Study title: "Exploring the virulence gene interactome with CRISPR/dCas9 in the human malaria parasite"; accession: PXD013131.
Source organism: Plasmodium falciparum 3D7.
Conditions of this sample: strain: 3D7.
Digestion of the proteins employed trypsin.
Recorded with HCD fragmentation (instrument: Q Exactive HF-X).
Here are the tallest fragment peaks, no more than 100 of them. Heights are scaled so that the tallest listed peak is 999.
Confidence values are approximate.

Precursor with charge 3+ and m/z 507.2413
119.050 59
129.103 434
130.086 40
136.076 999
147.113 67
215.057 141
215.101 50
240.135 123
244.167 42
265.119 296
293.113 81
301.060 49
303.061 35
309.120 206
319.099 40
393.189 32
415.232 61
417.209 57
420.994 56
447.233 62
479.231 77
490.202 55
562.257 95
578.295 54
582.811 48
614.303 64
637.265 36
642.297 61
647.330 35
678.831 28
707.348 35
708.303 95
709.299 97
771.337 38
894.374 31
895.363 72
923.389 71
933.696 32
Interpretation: YEKEKAEYANM[Oxidation]K
Confidence: 99%
PTMs: oxidation on M11 | Chemical formula: C66H102N16O23S | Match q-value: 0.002 | Source protein: High mobility group protein B1 (PF3D7_1202900, Q8I616) | Position in protein: 83-94 | Measured neutral mass: 1518.702 Da
Interpreted peaks: 129.103 = y1-H2O, 130.086 = y1-NH3, 136.076 = immonium Y, 147.113 = y1, 265.119 = a2, 293.113 = b2, 415.232 = y4-CH4SO, 479.231 = y4, 578.295 = y5-CH4SO, 614.303 = y10++, 642.297 = y5, 678.831 = y11++, 771.337 = y6